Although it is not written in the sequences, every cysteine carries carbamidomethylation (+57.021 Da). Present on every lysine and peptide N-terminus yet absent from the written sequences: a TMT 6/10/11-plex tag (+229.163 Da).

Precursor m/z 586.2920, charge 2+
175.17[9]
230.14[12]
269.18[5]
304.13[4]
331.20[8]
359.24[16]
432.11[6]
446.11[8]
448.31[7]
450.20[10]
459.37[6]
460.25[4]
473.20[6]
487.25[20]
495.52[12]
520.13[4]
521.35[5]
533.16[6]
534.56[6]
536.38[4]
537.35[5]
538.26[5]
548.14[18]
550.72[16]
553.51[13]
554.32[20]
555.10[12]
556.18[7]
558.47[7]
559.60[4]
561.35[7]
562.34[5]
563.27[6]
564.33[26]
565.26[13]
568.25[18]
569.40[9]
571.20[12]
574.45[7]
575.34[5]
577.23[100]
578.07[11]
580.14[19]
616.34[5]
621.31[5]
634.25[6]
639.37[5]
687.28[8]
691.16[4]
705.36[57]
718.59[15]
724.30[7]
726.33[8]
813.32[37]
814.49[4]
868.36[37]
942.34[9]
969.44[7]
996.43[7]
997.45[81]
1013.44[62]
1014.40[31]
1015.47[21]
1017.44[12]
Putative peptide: ESSTAYER 0.99
Precursor mass error: -2.2 ppm | Matched intensity: 46% | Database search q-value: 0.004 | Taxon: Rattus norvegicus | Precursor neutral mass: 1170.569 Da
Assigned peaks: 175.17 (y1), 304.13 (y2), 331.20 (a1), 359.24 (b1), 446.11 (b2), 450.20 (y3-NH3), 533.16 (b3), 538.26 (y4), 577.23 (p-H2O²⁺), 616.34 (b4-H2O), 621.31 (y5-H2O), 634.25 (b4), 639.37 (y5), 687.28 (b5-H2O), 705.36 (b5), 726.33 (y6), 813.32 (y7), 814.49 (y7+i), 868.36 (b6), 969.44 (a7), 997.45 (b7)

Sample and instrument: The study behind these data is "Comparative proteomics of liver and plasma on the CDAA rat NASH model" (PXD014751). The sample under study is from Rattus norvegicus. The digesting enzyme was trypsin. These are CID spectra acquired on Orbitrap Fusion Lumos. Expect fragment mass errors of up to 0.5 m/z.